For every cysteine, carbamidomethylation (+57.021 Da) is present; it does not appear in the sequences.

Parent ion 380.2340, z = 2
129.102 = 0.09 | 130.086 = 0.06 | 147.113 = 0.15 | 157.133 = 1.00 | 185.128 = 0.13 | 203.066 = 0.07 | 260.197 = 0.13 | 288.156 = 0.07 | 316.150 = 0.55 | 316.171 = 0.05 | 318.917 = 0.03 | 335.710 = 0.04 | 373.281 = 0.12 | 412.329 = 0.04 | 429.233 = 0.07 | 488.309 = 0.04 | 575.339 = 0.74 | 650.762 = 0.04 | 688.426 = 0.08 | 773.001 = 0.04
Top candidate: AISDLIK (98%)
Modified residues: none
Formula: C34H62N8O11
Precursor error: -0.5 ppm
Cleavages seen: 6 of 6
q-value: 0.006
Taxon: Trichoplusia ni
Observed mass: 758.453 Da
Peaks accounted for: 129.10 [y1-H2O] | 130.09 [y1-NH3] | 147.11 [y1] | 157.13 [a2] | 185.13 [b2] | 203.07 [SD internal] | 260.20 [y2] | 316.15 [ISD internal] | 335.71 [y6-H2O^2] | 373.28 [y3] | 429.23 [ISDL internal] | 488.31 [y4] | 575.34 [y5] | 688.43 [y6]

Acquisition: The sample comes from Trichoplusia ni. Digestion of the proteins employed trypsin. Spectra were recorded on Orbitrap Exploris 480 using HCD fragmentation.